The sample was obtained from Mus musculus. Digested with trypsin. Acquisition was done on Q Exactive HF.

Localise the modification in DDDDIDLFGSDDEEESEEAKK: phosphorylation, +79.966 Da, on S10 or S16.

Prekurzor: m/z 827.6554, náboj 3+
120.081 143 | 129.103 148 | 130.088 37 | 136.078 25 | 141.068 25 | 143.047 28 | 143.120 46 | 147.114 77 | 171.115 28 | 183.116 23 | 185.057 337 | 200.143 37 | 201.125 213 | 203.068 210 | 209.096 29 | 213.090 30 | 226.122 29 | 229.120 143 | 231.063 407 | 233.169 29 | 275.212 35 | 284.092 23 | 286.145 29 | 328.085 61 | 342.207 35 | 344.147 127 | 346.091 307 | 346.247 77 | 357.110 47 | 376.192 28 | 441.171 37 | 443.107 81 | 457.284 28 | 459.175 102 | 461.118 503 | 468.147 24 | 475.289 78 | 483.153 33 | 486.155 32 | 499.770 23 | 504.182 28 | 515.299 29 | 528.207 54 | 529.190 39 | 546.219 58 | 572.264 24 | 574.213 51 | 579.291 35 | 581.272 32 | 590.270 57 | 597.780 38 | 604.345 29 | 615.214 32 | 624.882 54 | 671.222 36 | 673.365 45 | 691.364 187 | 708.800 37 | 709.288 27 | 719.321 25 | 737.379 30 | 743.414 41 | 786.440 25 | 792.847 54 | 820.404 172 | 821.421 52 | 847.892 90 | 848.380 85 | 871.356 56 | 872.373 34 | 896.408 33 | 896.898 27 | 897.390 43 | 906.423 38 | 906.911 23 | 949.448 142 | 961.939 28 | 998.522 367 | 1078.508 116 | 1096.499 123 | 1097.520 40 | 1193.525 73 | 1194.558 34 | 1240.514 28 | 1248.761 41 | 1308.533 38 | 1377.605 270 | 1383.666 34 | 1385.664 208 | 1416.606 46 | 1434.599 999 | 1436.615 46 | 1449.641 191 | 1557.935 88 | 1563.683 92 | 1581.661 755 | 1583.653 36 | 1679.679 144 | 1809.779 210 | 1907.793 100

Modification at S10 explains y6 at 691.364, y7 at 820.404 and y8 at 949.448; modification at S16 does not. The site is S10: DDDDIDLFGS(ph)DDEEESEEAKK.

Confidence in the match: very high, 99%
Ion assignments:
  147.114 y1
  275.212 y2
  346.247 y3
  475.289 y4
  604.345 y5
  691.364 y6
  820.404 y7
  949.448 y8
  1078.508 y9
  1193.525 y10
  1308.533 y11
  231.063 b2
  346.091 b3
  461.118 b4
  574.213 b5
  129.103 y1-H2O
  130.088 y1-NH3
  457.284 y4-H2O
  673.365 y6-H2O
  1434.599 y13-H3PO4
  1581.661 y14-H3PO4
  847.892 y15-H3PO4^2
  1809.779 y16-H3PO4
  961.939 y17-H3PO4^2
  328.085 b3-H2O
  443.107 b4-H2O
  671.222 b6-H2O
  203.068 a2
  200.143 internal-AK
  201.125 internal-DI-CO
  229.120 internal-DI
  342.207 internal-IDL
  344.147 internal-DDI
  376.192 internal-DLF
  459.175 internal-DDDI
  120.081 imm(F)